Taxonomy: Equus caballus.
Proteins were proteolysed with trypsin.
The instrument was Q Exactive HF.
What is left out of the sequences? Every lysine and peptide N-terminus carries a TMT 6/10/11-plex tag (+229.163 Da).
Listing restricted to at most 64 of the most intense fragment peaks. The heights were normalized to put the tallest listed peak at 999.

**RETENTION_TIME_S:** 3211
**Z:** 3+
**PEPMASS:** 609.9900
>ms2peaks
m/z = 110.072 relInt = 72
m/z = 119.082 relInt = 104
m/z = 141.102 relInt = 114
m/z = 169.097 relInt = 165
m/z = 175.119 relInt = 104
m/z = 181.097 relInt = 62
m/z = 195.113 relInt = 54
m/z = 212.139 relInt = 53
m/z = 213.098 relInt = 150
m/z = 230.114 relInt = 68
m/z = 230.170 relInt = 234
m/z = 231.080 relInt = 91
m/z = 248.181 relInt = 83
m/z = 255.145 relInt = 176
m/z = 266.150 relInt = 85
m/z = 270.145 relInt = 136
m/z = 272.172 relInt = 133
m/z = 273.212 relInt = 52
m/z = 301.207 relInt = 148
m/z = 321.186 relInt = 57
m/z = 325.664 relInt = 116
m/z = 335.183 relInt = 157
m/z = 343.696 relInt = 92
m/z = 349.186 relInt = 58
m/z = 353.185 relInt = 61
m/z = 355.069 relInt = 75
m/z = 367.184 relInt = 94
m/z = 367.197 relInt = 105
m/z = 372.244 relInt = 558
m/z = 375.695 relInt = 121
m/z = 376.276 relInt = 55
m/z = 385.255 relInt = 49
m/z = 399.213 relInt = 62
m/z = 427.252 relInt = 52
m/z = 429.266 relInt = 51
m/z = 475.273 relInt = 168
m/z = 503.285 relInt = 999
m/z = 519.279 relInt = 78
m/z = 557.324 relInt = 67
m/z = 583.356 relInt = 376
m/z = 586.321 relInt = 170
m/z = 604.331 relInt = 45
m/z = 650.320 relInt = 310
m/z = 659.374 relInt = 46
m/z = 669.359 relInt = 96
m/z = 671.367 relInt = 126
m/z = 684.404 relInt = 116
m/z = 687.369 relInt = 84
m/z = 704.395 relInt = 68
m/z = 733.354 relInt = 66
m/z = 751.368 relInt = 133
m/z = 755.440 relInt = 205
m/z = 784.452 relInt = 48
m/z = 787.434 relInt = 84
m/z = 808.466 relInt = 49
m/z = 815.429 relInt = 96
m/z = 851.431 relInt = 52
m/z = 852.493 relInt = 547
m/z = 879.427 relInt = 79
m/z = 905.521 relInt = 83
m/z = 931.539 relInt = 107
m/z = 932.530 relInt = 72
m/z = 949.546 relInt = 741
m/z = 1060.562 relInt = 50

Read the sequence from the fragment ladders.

The 3+ precursor at m/z 609.9900 corresponds to a neutral mass of 1826.948 Da.

From a start of water plus a proton (19.018), the y ions read from the C-terminal end:
y1 175.119: +156.101 = R
y2 272.172: +97.053 = P
y3 385.255: +113.083 = L/I
y5 583.356: +198.101 = a gap (could be P + T, in either order)
y6 684.404: +101.048 = T
y7 755.440: +71.036 = A
y8 852.493: +97.053 = P
y9 949.546: +97.053 = P
MH+ - last y ion: 878.41 = residues left unassigned

Beginning at a proton (1.007), read the b ions from the N-terminus:
b1 301.207: +300.200 = A with the terminal +229.16
b2 372.244: +71.037 = A
b3 503.285: +131.041 = M
b4 650.320: +147.035 = M(+15.99)
b5 751.368: +101.048 = T
b6 879.427: +128.059 = Q

Together the steps give AAMM(+15.99)TQPPAT{198.101}LPR, with each open stretch written as its mass. L = Leu or Ile.

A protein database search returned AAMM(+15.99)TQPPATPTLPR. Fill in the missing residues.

PT weighs 198.100, for the gap of 198.101.
The whole peptide comes to 1826.959 Da, against 1826.948 measured.

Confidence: probable, 85%
Competing matches: AAM(+15.99)MTQPPATPTLPR (outside chance, 15%)
Fragment assignments, taking the likeliest candidate: 503.29 [b3] | 949.55 [y9] | 372.24 [b2] | 852.49 [y8] | 583.36 [y5] | 650.32 [b4] | 230.17 [cleaved tag] | 755.44 [y7] | 255.15 [y2-NH3] | 586.32 [b4-CH4SO] | 475.27 [y9^2+] | 169.10 [int(PA)] | 301.21 [b1] | 270.15 [int(PAT)] | 272.17 [y2] | 751.37 [b5] | 684.40 [y6] | 141.10 [int(PA-CO)] | 931.54 [y9-H2O] | 367.20 [int(PPAT)] | 175.12 [y1] | 815.43 [b6-CH4SO] | 266.15 [int(PPA)] | 687.37 [b5-CH4SO] | 879.43 [b6] | 932.53 [y9-H2O isotope] | 230.11 [int(TQ)] | 733.35 [b5-H2O] | 195.11 [int(PP)] | 851.43 [a6] | 273.21 [a1] | 385.26 [y3]